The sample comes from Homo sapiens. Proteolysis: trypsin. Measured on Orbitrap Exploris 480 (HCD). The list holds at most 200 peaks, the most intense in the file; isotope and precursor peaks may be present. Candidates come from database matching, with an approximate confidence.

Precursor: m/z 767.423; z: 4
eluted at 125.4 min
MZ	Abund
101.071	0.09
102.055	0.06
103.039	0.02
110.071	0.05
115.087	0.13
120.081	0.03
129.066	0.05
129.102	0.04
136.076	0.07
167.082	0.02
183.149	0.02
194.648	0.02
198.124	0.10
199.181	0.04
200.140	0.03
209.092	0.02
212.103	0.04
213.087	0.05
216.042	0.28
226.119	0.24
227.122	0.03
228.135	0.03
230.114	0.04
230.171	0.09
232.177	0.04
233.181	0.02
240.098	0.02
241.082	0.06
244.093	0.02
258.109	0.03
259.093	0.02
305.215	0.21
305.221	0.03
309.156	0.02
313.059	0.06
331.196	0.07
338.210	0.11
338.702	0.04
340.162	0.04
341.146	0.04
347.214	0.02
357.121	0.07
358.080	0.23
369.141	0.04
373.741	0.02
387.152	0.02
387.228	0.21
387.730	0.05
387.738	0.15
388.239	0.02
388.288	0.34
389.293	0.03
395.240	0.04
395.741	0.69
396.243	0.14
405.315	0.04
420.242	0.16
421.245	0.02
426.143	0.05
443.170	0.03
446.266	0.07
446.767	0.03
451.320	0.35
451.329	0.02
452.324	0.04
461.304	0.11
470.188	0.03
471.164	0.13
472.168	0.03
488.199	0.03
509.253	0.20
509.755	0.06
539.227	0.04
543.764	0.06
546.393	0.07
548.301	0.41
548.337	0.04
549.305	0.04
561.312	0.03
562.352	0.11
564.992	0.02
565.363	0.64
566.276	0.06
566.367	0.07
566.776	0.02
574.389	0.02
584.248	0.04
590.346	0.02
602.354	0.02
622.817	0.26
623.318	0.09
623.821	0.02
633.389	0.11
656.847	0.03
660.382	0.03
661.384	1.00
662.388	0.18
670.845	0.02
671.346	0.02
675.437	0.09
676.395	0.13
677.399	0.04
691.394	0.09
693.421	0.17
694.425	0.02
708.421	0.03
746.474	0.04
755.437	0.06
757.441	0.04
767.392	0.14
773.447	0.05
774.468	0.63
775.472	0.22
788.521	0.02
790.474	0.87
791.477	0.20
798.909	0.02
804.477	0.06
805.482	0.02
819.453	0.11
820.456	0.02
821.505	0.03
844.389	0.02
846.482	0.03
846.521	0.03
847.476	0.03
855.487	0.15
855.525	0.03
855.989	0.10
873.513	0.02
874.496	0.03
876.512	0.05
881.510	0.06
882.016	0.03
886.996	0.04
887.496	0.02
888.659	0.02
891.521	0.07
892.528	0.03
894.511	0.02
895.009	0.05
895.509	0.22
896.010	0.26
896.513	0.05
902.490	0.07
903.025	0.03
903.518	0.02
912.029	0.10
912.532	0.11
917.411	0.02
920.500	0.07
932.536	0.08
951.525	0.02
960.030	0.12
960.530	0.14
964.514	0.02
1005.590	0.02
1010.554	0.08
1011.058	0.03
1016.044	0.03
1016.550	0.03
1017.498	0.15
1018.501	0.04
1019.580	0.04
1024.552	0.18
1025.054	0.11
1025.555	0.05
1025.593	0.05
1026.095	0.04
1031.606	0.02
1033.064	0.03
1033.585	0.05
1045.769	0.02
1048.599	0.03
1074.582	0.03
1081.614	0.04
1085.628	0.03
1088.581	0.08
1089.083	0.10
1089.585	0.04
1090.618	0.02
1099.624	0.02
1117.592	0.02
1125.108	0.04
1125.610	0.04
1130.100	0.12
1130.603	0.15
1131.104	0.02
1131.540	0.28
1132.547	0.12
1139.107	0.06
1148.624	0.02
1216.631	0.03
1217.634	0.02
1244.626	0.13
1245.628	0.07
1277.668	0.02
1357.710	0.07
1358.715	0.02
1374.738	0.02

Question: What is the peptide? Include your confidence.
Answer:
1. (+304.21)-DQLIY(+79.97)NLLK(+304.21)EEQTPQNK(+304.21), probability 99%

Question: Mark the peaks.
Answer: 451.320 (y1+), 565.363 (y2+), 693.421 (y3+), 347.214 (y3++), 790.474 (y4+), 395.741 (y4++), 891.521 (y5+), 446.266 (y5++), 1019.580 (y6+), 1148.624 (y7+), 1277.668 (y8+), 855.487 (y9++), 912.029 (y10++), 1025.593 (y12++), 420.242 (b1+), 548.301 (b2+), 661.384 (b3+), 774.468 (b4+), 1017.498 (b5+), 1131.540 (b6+), 1244.626 (b7+), 1357.710 (b8+), 895.509 (b9++), 960.030 (b10++), 1024.552 (b11++), 1088.581 (b12++), 1139.107 (b13++), 548.337 (y2-NH3+), 676.395 (y3-NH3+), 338.702 (y3-NH3++), 773.447 (y4-NH3+), 387.228 (y4-NH3++), 873.513 (y5-H2O+), 874.496 (y5-NH3+), 846.482 (y9-H2O++), 903.025 (y10-H2O++), 757.441 (b4-NH3+), 886.996 (b9-NH3++), 951.525 (b10-NH3++), 1016.044 (b11-NH3++), 1130.100 (b13-H2O++), 633.389 (a3+), 746.474 (a4+), 1216.631 (a7+), 198.124 (int PQ-CO), 200.140 (int NL-CO), 212.103 (int QT-H2O), 226.119 (int PQ), 228.135 (int NL), 230.114 (int QT), 240.098 (int EQ-H2O), 241.082 (int EE-H2O), 258.109 (int EQ), 259.093 (int EE), 340.162 (int PQN), 357.121 (int IY(+79.97)), 358.080 (int Y(+79.97)N), 369.141 (int EEQ-H2O), 387.152 (int EEQ), 471.164 (int IY(+79.97)N), 488.199 (int EEQT), 546.393 (int LK(+304.21)), 562.352 (int K(+304.21)E), 584.248 (int LIY(+79.97)N), 675.437 (int LK(+304.21)E), 691.394 (int K(+304.21)EE), 788.521 (int LLK(+304.21)E), 804.477 (int LK(+304.21)EE), 819.453 (int K(+304.21)EEQ), 101.071 (imm(Q)), 102.055 (imm(E)), 136.076 (imm(Y)), 216.042 (imm(Y(ph))), 305.215 (tag ion), 227.122 (int PQ M+1), 387.730 (y4-NH3++ M+1), 396.243 (y4++ M+1), 421.245 (b1+ M+1), 446.767 (y5++ M+1), 452.324 (y1+ M+1), 472.168 (int IY(+79.97)N M+1), 549.305 (b2+ M+1), 566.367 (y2+ M+1), 662.388 (b3+ M+1), 677.399 (y3-NH3+ M+1), 694.425 (y3+ M+1), 775.472 (b4+ M+1), 791.477 (y4+ M+1), 805.482 (int LK(+304.21)EE M+1), 820.456 (int K(+304.21)EEQ M+1), 855.989 (y9++ M+1), 887.496 (b9-NH3++ M+1), 892.528 (y5+ M+1), 896.010 (b9++ M+1), 896.513 (b9++ M+2), 912.532 (y10++ M+1), 960.530 (b10++ M+1), 1016.550 (b11-NH3++ M+1), 1018.501 (b5+ M+1), 1025.054 (b11++ M+1), 1025.555 (b11++ M+2), 1026.095 (y12++ M+1), 1089.083 (b12++ M+1), 1089.585 (b12++ M+2), 1130.603 (b13-H2O++ M+1), 1131.104 (b13-H2O++ M+2), 1132.547 (b6+ M+1), 1217.634 (a7+ M+1), 1245.628 (b7+ M+1), 1358.715 (b8+ M+1)

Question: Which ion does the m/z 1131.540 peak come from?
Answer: What appears at m/z 1131.540 is b6+, namely the first 6 residues (DQLIYN), charge 1+.

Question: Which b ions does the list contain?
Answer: b1, b2, b3, b4, b5, b6, b7, b8, b9, b10, b11, b12 and b13.